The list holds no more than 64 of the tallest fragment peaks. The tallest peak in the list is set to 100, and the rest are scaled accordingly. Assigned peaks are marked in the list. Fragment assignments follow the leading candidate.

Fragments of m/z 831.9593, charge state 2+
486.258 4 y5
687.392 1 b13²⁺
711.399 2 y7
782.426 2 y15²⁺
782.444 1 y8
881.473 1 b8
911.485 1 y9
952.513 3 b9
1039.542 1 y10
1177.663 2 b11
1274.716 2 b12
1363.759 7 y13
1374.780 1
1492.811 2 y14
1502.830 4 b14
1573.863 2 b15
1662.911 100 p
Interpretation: VAEPVKQEAPKPVEAA
Assignment confidence: high, 99%
PTMs: none
Formula: C74H123N19O24
Calculated monoisotopic mass: 1661.8988 Da
Explained intensity: 99%
Stretches of unproven order: P4-K6, P10-K11

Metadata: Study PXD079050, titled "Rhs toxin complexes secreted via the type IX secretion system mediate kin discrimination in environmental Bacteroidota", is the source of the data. The sample originates from Chryseobacterium nematophagum. Conditions of this sample: material: culture supernatant (secreted proteins); genotype: wild type; time: overnight culture; extract: TCA precipitation. Protease: trypsin. Source instrument: timsTOF HT.